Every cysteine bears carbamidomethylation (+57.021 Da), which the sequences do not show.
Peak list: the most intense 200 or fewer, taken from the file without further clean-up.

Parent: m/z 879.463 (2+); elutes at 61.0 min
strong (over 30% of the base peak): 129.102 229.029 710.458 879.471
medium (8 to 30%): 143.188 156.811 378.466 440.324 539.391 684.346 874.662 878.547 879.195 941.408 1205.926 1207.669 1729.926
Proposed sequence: KVIVVGNPANTNCLTAS - fairly high, 90%
Theoretical neutral mass: 1756.9142 Da
Intensity explained: 23%
Bond coverage: 5 of 16
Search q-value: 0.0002
Fragment ions: 710.458: b7, 684.346: b13++, 539.391: b5, 440.324: b4, 1207.669: b12

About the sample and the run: Sample: Homo sapiens. The peptides result from digestion with Lys-N. Mass spectrometer: Orbitrap Eclipse. Fragmentation method: HCD.